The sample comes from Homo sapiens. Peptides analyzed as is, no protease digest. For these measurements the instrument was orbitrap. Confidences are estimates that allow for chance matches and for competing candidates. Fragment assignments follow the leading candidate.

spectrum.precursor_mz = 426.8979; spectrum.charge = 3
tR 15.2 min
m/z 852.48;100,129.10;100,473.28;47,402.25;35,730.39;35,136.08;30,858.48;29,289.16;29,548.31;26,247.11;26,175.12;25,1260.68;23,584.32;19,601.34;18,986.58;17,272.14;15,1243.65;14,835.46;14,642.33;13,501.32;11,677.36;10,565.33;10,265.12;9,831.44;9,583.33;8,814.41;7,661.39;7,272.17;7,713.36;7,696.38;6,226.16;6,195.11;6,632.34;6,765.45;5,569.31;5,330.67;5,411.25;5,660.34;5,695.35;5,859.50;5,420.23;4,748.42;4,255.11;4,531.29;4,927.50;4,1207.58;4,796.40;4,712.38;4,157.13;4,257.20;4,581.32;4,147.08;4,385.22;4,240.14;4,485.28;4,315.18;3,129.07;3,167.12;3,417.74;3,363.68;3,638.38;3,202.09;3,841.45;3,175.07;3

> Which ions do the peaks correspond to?
175.12: y1 +R, 289.16: y2 +N, 402.25: y3 +I, 473.28: y4 +A, 601.34: y5 +Q, 730.39: y6 +E, 858.48: y7 +K, 986.58: y8 +K, 272.14: y2-NH3, 385.22: y3-NH3, 584.32: y5-NH3, 712.38: y6-H2O, 713.36: y6-NH3, 841.45: y7-NH3, 485.28: y8-NH3²⁺, 531.29: b4-H2O, 660.34: b5-H2O, 330.67: b5-H2O²⁺, 265.12: a2, 257.20: internal KK, 136.08: Imm-Y

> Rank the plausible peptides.
* EYKKEQAINR | high

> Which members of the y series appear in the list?
y1, y2, y3, y4, y5, y6, y7 and y8.

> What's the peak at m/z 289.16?
The signal at m/z 289.16 is annotated y2: the last 2 residues (NR), charge 1+.

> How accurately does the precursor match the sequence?
The theoretical value, m/z 426.8982, yields a relative error of -0.7 ppm.

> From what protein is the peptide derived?
Small integral membrane protein 20 (SMIM20, Q8N5G0), residues 35 to 44.